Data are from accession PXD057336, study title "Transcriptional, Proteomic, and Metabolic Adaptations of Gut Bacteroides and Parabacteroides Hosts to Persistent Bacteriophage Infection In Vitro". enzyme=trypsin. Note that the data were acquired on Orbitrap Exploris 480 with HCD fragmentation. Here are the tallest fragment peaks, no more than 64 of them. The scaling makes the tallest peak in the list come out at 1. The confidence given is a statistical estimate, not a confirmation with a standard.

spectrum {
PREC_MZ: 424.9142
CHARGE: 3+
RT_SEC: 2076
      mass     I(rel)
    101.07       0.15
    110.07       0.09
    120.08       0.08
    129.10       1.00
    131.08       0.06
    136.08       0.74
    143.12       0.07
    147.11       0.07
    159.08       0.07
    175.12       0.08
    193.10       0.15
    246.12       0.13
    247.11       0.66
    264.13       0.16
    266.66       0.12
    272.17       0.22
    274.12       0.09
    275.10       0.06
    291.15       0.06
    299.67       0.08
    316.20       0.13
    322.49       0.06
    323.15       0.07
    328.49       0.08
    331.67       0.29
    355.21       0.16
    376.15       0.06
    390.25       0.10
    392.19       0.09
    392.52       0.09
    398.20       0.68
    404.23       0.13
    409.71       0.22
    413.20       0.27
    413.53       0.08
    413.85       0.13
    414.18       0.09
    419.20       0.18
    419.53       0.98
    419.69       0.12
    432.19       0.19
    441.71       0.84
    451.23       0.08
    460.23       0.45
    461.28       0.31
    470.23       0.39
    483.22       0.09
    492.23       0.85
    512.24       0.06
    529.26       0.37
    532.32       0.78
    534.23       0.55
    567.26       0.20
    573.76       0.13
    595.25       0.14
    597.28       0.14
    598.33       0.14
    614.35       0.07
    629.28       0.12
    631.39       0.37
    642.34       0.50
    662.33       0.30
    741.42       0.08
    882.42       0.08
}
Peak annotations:
m/z 147.11: y1 +K
m/z 390.25: y3 +SR
m/z 461.28: y4 +A
m/z 532.32: y5 +A
m/z 266.66: y5++
m/z 631.39: y6 +V
m/z 316.20: y6++
m/z 529.26: b5
m/z 642.34: b6 +I
m/z 741.42: b7 +V
m/z 129.10: y1-H2O
m/z 614.35: y6-NH3
m/z 512.24: b5-NH3
Leading candidate: KEAEAIVAASRK, 99%
Elemental formula: C54H97N17O18
Monoisotopic mass: 1271.7197 Da
Precursor error: +0.8 ppm
Intensity explained: 26%
Bonds covered: 6 of 11
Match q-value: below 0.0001
Neutral mass: 1271.721 Da